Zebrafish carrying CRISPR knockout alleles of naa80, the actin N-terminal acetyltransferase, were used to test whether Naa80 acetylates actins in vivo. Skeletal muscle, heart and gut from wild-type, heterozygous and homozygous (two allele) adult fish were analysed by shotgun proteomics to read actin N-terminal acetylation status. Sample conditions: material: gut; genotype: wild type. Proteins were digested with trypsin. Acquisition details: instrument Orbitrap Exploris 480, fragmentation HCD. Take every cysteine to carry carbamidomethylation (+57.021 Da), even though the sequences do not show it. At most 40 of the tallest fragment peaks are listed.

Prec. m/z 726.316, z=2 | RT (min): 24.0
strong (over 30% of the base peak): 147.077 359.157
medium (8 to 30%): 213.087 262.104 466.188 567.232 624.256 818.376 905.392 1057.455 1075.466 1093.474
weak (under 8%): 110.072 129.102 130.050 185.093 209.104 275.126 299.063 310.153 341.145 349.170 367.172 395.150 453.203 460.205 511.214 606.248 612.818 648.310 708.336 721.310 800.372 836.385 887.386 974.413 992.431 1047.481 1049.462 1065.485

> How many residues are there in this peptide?
14 residues.

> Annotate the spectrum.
{"147.077": "y1", "262.104": "y2", "359.157": "y3", "460.205": "y4", "395.150": "b3", "466.188": "b4", "567.232": "b5", "624.256": "b6", "721.310": "b7", "905.392": "b9", "453.203": "b9²⁺", "992.431": "b10", "1093.474": "b11", "130.050": "y1-NH3", "341.145": "y3-H2O", "606.248": "b6-H2O", "887.386": "b9-H2O", "974.413": "b10-H2O", "1075.466": "b11-H2O", "1065.485": "a11", "185.093": "internal PS", "209.104": "internal HA", "213.087": "internal PD", "310.153": "internal HAT", "367.172": "internal HATG", "110.072": "immonium H"}

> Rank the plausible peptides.
* CPHATGPPSSTPDQ [very strong]

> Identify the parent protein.
Latexin (lxn, A0A286Y993), residues 257 to 270.